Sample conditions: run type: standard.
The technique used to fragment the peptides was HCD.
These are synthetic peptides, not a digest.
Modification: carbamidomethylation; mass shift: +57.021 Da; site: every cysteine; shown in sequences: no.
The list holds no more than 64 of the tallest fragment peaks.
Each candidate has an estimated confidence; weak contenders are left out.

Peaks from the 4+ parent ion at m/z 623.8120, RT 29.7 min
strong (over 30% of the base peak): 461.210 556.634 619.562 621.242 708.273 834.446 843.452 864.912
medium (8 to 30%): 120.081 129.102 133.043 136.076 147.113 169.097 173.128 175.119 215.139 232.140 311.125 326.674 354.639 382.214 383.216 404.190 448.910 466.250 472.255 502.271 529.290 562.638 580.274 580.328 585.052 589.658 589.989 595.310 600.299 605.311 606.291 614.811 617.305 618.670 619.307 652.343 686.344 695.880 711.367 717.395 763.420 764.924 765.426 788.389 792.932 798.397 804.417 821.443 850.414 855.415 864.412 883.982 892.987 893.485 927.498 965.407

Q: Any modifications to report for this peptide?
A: No modifications to list.

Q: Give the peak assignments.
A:
175.12,y1 +R
232.14,y2 +G
404.19,y4 +GD
461.21,y5 +G
621.24,y6 +C
311.13,y6 2+
708.27,y7 +S
354.64,y7 2+
965.41,y10 +GTV
864.41,y18 2+
652.34,b6
326.67,b6 2+
765.43,b7 +L
383.22,b7 2+
472.26,b14 3+
792.93,b16 2+ +LG
843.45,b17 2+ +T
562.64,b17 3+
892.99,b18 2+ +V
466.25,b9-H2O 2+
834.45,b17-H2O 2+
883.98,b18-H2O 2+
927.50,b19-H2O 2+
619.31,prec-H2O 4+
619.56,prec-NH3 4+
133.04,C(cam) immonium
864.91,y18 2+ isotope
893.49,b18 2+ isotope

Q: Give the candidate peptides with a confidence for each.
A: {"KVSEAHLPSGIHSALGTVSCGGDGR": "99%"}

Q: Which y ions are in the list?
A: y1, y2, y4, y5, y6, y7, y10 and y18.

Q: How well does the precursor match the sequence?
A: Error -2.0 ppm vs. calculated m/z 623.8132.

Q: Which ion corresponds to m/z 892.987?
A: That peak, m/z 892.987, is b18 2+: the first 18 residues (KVSEAHLPSGIHSALGTV), charge 2+.

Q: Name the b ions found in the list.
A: b6, b7, b14, b16, b17 and b18.